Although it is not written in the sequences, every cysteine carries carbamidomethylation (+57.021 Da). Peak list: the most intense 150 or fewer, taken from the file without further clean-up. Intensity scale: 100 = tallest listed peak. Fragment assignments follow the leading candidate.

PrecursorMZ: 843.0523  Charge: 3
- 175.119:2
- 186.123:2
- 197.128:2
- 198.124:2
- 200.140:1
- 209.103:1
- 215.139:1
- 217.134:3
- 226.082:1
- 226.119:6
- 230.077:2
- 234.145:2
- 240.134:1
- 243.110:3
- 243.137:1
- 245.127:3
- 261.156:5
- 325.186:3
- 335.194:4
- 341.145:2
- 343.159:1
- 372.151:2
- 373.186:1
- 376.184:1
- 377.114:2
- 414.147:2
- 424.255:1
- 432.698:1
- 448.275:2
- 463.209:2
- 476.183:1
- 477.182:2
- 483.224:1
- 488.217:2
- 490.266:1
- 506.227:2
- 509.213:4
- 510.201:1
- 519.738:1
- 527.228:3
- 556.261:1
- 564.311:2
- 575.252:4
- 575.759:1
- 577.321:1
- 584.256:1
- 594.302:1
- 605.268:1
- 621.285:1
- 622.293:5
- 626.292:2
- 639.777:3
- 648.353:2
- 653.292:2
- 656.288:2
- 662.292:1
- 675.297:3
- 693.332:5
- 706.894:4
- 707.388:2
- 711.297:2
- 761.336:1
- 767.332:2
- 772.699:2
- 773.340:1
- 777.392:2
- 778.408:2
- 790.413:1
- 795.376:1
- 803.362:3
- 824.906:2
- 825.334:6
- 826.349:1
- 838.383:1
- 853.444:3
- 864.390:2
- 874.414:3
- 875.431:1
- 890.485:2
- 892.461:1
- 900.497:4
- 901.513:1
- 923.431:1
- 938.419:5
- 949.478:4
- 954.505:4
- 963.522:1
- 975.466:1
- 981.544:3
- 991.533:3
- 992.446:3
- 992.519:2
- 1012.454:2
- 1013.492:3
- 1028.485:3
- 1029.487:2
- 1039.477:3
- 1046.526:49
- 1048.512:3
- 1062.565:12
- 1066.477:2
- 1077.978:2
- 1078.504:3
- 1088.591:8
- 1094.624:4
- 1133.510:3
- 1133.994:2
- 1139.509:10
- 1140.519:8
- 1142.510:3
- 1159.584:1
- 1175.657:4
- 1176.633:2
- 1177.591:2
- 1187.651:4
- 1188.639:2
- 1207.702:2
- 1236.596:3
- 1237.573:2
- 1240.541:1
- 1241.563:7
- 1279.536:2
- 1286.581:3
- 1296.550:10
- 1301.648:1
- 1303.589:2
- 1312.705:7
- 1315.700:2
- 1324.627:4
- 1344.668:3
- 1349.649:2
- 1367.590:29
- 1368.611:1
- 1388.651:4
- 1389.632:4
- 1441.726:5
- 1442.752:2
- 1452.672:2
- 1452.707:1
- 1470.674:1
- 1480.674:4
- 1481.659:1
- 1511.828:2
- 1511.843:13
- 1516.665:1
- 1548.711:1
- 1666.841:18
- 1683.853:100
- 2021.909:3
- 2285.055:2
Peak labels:
m/z 1139.509: b10
m/z 1140.519: b10 iso1
m/z 1241.563: y11
m/z 825.334: y7
m/z 938.419: y8
m/z 261.156: y2
m/z 1324.627: y12-CH4SO
m/z 575.252: b5
m/z 1388.651: y12
m/z 1286.581: b11
m/z 217.134: a2
m/z 2021.909: y18-H2O
m/z 1039.477: y9
m/z 803.362: b7
m/z 245.127: b2
m/z 1133.510: y20-NH3++
m/z 1077.978: y19++
m/z 463.209: y4
m/z 1133.994: b20++
m/z 711.297: y6
m/z 488.217: b4
m/z 506.227: b9++
m/z 621.285: y11++
m/z 373.186: b3
m/z 975.466: y9-CH4SO
m/z 761.336: y7-CH4SO
m/z 795.376: b14++
m/z 1516.665: y13
m/z 376.184: y3
m/z 1470.674: b13-H2O
Likeliest peptide: FPQDSLDAHQFTTTINTM[Oxidation]SDNK [0.90]
PTMs: oxidation on M18
Molecular formula: C107H163N29O40S
Monoisotopic mass: 2526.1333 Da
Intensity explained: 17%
Bond coverage: 15 of 21
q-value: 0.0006
Neutral mass: 2526.135 Da

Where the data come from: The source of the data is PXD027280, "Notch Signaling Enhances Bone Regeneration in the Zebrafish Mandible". The sample derives from Danio rerio. The sample: material: regenerating mandible tissue. Proteolysis: trypsin. The mass spectrometer used for acquisition was Q Exactive HF. The peak lists were processed by MaxQuant, which moves fragments of known charge to their 1+ m/z.